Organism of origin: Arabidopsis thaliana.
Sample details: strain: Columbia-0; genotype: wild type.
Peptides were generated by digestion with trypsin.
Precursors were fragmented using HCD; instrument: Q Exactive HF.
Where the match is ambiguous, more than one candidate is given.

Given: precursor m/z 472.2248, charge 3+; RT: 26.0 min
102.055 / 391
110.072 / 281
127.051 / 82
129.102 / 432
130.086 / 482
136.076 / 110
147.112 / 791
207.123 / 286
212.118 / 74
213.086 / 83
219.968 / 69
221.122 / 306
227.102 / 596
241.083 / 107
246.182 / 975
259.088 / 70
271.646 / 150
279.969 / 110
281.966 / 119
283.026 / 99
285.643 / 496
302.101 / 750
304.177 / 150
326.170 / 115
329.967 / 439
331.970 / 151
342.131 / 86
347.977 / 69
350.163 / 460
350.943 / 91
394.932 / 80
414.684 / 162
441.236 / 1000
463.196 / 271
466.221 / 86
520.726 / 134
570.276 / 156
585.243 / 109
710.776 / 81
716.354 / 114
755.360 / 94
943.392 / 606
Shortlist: {"RFHEEEDPEVK": 0.99}
PTMs: none; Chemical formula: C61H91N17O22; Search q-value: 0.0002; Precursor neutral mass: 1413.653 Da; Residues whose order the peaks leave open: R1-F2
Fragment assignments:
102.055: Imm-E
110.072: Imm-H
129.102: y1-H2O
130.086: y1-NH3
147.112: y1
212.118: b3-H2O^2
213.086: internal DP
221.122: b3^2
227.102: internal PE
246.182: y2
285.643: b4^2
304.177: b2
326.170: internal PEV
342.131: internal EDP
350.163: b5^2
414.684: b6^2
441.236: b3
463.196: b7-H2O^2
466.221: precursor-H2O^3
520.726: b8^2
570.276: b4
585.243: b9^2
716.354: y6
943.392: b7